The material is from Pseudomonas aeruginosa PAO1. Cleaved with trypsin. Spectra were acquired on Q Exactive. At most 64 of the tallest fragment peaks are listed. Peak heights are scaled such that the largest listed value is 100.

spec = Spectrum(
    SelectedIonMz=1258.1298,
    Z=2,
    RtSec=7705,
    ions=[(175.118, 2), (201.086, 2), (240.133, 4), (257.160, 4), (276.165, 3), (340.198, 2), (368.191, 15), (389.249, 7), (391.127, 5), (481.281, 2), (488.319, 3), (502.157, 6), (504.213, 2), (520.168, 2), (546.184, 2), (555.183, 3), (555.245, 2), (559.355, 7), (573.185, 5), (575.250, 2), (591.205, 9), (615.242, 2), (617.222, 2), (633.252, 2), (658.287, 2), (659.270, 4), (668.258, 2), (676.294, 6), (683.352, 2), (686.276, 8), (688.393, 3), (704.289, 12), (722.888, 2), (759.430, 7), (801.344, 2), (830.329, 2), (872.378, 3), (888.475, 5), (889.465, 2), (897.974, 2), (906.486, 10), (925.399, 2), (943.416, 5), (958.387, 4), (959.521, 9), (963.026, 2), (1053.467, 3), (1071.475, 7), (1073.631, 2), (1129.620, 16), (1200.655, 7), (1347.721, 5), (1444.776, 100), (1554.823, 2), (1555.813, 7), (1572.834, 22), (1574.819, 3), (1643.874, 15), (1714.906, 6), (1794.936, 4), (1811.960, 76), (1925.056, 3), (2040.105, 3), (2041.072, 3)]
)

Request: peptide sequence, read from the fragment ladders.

The neutral mass is 2514.245 Da for the 2+ precursor at m/z 1258.1298.

In the y series, reading runs from the C-terminus and begins at water plus a proton (19.018):
y1 175.118: +156.100 = R
y2 276.165: +101.047 = T
y3 389.249: +113.084 = L/I
y4 488.319: +99.070 = V
y5 559.355: +71.036 = A
y6 688.393: +129.038 = E
y7 759.430: +71.037 = A
y8 888.475: +129.045 = E
y9 959.521: +71.046 = A
y11 1129.620: +170.099 = possibly A + V, or G + L/I
y12 1200.655: +71.035 = A
y13 1347.721: +147.066 = F
y14 1444.776: +97.055 = P
y15 1572.834: +128.058 = Q
y16 1643.874: +71.040 = A
y17 1714.906: +71.032 = A
y18 1811.960: +97.054 = P
y19 1925.056: +113.096 = L/I
Gap from the last y ion to MH+: 590.20 = residues left unassigned

b-ion series, N-terminus onward, starting at 1.007 (a proton):
b2 201.086: +200.079 = possibly A + E
b 591.205: +390.119 = residues left unassigned
b 704.289: +113.084 = L/I
b 801.344: +97.055 = P
b 872.378: +71.034 = A
b 943.416: +71.038 = A
b 1071.475: +128.059 = Q

These steps get as far as <gap 200.079><gap 390.119>LPAAQPFA<gap 170.099>AEAEAVLTR, leaving the gaps open. L is written for L/I.

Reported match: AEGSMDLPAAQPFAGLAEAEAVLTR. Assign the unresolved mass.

200.079 Da is AE, whose residues add up to 200.080.
390.119 Da is GSMD, whose residues add up to 390.121.
170.099 Da is GL, whose residues add up to 170.106.
Total: 2514.242 Da calculated, 2514.245 Da from the precursor.

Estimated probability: 99%
Fragment matches:
175.118 y1
201.086 b2
240.133 internal-PAA
276.165 y2
368.191 internal-PAAQ
389.249 y3
391.127 internal-GSMD
488.319 y4
559.355 y5
591.205 b6
676.294 a7
686.276 b7-H2O
688.393 y6
704.289 b7
722.888 y14²⁺
759.430 y7
801.344 b8
872.378 b9
888.475 y8
897.974 y18-NH3²⁺
906.486 y18²⁺
925.399 b10-H2O
943.416 b10
959.521 y9
963.026 y19²⁺
1053.467 b11-H2O
1071.475 b11
1129.620 y11
1200.655 y12
1347.721 y13
1444.776 y14
1554.823 y15-H2O
1555.813 y15-NH3
1572.834 y15
1643.874 y16
1714.906 y17
1794.936 y18-NH3
1811.960 y18
1925.056 y19